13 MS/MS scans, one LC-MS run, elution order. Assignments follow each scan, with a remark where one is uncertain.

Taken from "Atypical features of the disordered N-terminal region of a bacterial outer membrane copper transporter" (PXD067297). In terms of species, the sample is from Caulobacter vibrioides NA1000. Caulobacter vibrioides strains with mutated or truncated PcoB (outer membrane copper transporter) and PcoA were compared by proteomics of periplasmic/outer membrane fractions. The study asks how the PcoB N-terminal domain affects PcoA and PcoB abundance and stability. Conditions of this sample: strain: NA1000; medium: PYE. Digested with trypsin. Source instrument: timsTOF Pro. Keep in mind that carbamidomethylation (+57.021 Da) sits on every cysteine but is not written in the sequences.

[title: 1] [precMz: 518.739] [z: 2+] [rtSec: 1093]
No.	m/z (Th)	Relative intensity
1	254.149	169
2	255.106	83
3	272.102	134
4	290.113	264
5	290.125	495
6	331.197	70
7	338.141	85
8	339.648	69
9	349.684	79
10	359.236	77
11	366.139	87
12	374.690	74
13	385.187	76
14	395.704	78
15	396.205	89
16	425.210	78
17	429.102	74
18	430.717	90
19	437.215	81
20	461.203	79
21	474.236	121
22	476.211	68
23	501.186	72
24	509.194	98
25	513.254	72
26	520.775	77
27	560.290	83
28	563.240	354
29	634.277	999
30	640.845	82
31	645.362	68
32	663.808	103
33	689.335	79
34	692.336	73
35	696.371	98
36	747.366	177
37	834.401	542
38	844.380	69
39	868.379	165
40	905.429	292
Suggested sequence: MASIASEDGR
Reliability: 99%
Fragment ions: 634.28 y6 | 834.40 y8 | 563.24 y5 | 905.43 y9 | 290.11 b3 | 747.37 y7 | 272.10 b3-H2O | 474.24 b5 | 385.19 b4-H2O | 476.21 y4

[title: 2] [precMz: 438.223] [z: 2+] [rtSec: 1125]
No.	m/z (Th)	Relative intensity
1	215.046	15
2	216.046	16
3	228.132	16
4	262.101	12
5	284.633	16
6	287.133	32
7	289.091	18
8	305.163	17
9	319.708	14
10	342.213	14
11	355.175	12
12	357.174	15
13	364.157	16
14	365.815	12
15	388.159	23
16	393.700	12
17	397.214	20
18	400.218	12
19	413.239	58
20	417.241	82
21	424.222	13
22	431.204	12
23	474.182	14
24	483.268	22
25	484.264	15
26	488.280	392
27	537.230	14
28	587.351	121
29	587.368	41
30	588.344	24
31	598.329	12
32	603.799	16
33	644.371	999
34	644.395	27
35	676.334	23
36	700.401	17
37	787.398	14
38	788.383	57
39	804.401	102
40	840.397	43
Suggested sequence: ACGVAIER
Reliability: 99%
Fragment ions: 644.37 y6 | 488.28 y4 | 587.35 y5 | 804.40 y7 | 417.24 y3 | 413.24 internal VAIE | 287.13 y2-NH3 | 388.16 b4 | 228.13 internal GVA | 393.70 y7-H2O++ | 400.22 y3-NH3

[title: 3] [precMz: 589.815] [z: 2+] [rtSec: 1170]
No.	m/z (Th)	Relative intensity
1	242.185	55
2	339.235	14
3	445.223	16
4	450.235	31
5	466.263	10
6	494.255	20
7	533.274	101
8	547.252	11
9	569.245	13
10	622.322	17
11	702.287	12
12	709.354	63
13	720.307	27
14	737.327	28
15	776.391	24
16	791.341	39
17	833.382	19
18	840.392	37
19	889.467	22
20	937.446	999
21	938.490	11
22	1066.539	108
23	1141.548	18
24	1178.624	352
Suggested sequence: IKPMSTATMAK
Reliability: 99%
Fragment ions: 937.45 y9 | 1178.62 prec | 533.27 y10++ | 709.35 y7 | 242.19 b2 | 840.39 y8 | 450.24 y4 | 622.32 y6 | 339.24 b3

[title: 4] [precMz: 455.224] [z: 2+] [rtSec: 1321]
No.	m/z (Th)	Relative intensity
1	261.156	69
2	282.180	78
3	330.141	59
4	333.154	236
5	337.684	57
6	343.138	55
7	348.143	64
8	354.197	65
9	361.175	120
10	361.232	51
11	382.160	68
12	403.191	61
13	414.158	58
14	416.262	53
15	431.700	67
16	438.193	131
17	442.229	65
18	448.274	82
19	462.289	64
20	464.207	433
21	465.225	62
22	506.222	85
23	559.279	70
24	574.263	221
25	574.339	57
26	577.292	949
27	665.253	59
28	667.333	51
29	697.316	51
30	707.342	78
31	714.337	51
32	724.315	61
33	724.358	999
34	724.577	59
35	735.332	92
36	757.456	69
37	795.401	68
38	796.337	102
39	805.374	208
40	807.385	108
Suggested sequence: NAFLSSDR
Reliability: 99%
Fragment ions: 724.36 y6 | 577.29 y5 | 464.21 y4 | 333.15 b3 | 735.33 b7 | 707.34 y6-NH3 | 559.28 y5-H2O | 795.40 y7

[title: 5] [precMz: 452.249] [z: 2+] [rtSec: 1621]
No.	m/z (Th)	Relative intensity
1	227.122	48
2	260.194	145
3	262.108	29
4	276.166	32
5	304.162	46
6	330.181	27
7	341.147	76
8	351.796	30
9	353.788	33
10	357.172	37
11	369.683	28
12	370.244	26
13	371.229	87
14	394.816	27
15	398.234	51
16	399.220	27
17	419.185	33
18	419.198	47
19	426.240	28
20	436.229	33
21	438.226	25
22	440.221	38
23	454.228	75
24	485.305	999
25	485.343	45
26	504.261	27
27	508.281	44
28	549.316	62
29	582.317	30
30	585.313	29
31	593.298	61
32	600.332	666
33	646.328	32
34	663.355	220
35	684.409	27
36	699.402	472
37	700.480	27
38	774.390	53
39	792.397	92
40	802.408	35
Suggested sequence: GFVDPQLK
Reliability: 99%
Fragment ions: 485.31 y4 | 600.33 y5 | 699.40 y6 | 260.19 y2 | 371.23 y3-NH3 | 454.23 internal DPQL | 419.20 b4 | 304.16 b3 | 276.17 a3 | 582.32 y5-H2O | 370.24 y3-H2O

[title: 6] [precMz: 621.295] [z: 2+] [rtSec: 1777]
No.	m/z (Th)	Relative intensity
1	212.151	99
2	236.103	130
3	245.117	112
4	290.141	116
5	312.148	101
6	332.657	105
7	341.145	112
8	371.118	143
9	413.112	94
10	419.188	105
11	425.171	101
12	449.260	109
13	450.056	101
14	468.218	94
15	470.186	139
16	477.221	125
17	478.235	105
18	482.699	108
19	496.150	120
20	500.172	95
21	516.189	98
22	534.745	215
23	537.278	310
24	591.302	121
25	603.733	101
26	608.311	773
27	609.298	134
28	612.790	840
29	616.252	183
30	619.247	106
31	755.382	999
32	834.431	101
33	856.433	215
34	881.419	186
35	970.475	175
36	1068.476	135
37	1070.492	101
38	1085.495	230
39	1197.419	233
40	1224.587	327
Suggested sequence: GVDNTFASAGFR
Reliability: 99%
Fragment ions: 755.38 y7 | 612.79 prec-NH3++ | 608.31 y6 | 537.28 y5 | 1085.50 y10 | 534.75 y10-NH3++ | 856.43 y8 | 970.48 y9 | 470.19 b5-NH3 | 1068.48 y10-NH3 | 477.22 y9-NH3++

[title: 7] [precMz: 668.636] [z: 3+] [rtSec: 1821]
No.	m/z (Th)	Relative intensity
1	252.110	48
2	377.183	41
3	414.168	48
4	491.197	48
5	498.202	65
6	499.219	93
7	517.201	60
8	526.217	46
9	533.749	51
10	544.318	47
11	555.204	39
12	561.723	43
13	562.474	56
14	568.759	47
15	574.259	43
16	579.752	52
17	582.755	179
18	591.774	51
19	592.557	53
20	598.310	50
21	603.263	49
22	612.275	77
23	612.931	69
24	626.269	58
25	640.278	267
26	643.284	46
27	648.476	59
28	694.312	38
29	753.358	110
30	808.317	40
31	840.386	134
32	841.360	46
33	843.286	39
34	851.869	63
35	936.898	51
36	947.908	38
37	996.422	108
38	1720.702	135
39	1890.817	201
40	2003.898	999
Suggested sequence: LGICGEHGGDPASIGFCEK
Reliability: 90%
Fragment ions: 2003.90 prec | 640.28 y5 | 1890.82 y18 | 582.76 b12++ | 1720.70 y16 | 840.39 y7 | 753.36 y6 | 996.42 b10 | 612.28 b6-H2O | 626.27 b13++ | 936.90 y18-H2O++ | 252.11 internal HGG | 377.18 y6++

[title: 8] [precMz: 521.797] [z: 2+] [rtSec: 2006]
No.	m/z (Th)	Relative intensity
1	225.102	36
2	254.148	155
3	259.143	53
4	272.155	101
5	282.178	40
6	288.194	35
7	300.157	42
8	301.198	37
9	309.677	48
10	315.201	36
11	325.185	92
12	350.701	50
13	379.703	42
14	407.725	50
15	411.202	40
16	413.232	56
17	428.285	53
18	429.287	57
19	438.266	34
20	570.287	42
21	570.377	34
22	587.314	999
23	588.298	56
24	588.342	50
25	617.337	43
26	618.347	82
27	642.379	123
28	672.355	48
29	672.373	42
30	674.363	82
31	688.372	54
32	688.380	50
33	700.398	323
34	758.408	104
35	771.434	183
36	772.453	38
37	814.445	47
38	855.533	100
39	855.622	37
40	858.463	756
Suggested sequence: ALSALPDLSR
Reliability: 90%
Fragment ions: 587.31 y5 | 858.46 y8 | 700.40 y6 | 771.43 y7 | 254.15 b3-H2O | 272.16 b3 | 325.19 b4-H2O | 350.70 y6++ | 570.29 y5-NH3 | 282.18 internal ALP | 438.27 b5-H2O

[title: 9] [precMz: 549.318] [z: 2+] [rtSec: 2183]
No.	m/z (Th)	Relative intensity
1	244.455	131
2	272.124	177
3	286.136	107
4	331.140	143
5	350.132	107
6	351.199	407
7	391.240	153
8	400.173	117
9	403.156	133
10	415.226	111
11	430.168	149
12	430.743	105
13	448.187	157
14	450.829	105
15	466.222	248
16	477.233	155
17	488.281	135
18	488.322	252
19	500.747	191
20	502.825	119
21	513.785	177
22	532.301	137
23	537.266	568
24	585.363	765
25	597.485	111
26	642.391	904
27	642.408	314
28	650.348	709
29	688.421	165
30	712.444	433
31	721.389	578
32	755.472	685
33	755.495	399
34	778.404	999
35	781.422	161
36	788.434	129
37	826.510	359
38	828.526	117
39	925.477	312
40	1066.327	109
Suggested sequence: GDVALGPLISR
Reliability: 99%
Fragment ions: 642.39 y6 | 585.36 y5 | 755.47 y7 | 826.51 y8 | 488.32 y4 | 272.12 b3 | 286.14 internal DVA
Looks chimeric with: GDFGALADGFK [z=2] - 351.20 y3 | 537.27 y5 | 650.35 y6 | 721.39 y7 | 778.40 y8 | 925.48 y9

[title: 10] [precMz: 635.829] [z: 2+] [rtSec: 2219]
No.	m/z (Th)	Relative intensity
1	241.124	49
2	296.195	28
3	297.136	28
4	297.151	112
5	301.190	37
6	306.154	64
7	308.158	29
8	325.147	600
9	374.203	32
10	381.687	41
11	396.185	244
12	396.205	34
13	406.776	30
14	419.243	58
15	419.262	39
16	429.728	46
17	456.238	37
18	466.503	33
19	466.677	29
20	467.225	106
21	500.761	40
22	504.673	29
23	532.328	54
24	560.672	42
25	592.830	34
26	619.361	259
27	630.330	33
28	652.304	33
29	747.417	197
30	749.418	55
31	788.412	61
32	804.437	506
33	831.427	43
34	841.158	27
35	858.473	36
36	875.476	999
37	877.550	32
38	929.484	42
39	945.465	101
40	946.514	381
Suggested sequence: (pyro)-QAAAAAGQSLLMR
Reliability: 99%
Fragment ions: 875.48 y8 | 325.15 b4 | 804.44 y7 | 946.51 y9 | 619.36 y5 | 396.19 b5 | 747.42 y6 | 467.23 b6 | 419.24 y3 | 532.33 y4 | 429.73 y8-NH3++ | 929.48 y9-NH3 | 500.76 y10-NH3++ | 652.30 b8

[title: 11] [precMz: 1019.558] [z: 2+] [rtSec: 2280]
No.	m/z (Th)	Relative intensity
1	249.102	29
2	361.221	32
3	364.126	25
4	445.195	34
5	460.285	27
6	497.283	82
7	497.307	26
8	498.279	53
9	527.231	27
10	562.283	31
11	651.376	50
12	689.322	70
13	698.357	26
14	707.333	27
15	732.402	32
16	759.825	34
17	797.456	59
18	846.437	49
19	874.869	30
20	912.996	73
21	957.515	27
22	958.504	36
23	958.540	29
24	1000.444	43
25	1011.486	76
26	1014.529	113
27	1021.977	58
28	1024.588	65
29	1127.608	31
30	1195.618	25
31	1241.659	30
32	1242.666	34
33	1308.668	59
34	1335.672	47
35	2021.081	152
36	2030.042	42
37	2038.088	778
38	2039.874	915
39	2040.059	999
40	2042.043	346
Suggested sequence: NVAGLTIQNLGPGQSQVSVR
Reliability: 90%
Fragment ions: 1014.53 y10 | 913.00 y18++ | 1024.59 b10 | 797.46 b8 | 651.38 b7-H2O | 1242.67 y12 M+1 | 361.22 y3 | 1127.61 y11 | 1241.66 y12 | 460.29 y4 | 957.52 y9
Looks chimeric with: YLGDLAVNPSGTGLGQPGAPR [z=2] - 497.28 y5 | 562.28 b5 | 846.44 b8 | 1308.67 y14

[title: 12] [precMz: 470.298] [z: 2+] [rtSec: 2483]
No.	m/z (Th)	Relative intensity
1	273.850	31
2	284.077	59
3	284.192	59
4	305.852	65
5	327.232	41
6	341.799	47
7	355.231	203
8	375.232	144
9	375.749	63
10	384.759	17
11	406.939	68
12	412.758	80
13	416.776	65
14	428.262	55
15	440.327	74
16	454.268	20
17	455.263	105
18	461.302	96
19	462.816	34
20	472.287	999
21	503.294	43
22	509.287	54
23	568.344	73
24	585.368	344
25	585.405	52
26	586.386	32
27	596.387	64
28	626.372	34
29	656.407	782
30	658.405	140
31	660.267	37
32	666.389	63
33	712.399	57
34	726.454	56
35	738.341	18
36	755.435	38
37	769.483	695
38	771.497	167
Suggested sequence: IGLISAPLR
Reliability: 50%
Not ruled out: something unlisted [50%]
Fragment ions: 656.41 y6 | 769.48 y7 | 461.30 prec-H2O++ | 284.19 b3

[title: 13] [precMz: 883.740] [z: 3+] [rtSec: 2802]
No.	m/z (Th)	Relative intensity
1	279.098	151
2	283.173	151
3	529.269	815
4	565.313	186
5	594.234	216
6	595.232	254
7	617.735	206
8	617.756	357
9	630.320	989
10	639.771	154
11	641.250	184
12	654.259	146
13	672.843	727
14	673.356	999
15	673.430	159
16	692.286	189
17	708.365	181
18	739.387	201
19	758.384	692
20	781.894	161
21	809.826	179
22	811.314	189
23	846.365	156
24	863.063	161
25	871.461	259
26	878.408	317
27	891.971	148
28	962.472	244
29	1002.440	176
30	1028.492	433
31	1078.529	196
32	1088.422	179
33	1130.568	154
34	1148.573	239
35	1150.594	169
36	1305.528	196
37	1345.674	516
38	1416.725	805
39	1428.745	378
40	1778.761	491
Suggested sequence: YDDTVDTYNFAPVNYIQTPQER
Reliability: 90%
Fragment ions: 630.32 y5 | 529.27 y4 | 672.84 y11++ | 758.38 y6 | 1778.76 b15 | 1028.49 y17++ | 871.46 y7 | 962.47 y16-NH3++ | 1148.57 y9 | 594.23 b5 | 1305.53 b11 | 708.37 y12++ | 781.89 y13++ | 1130.57 y9-H2O | 279.10 b2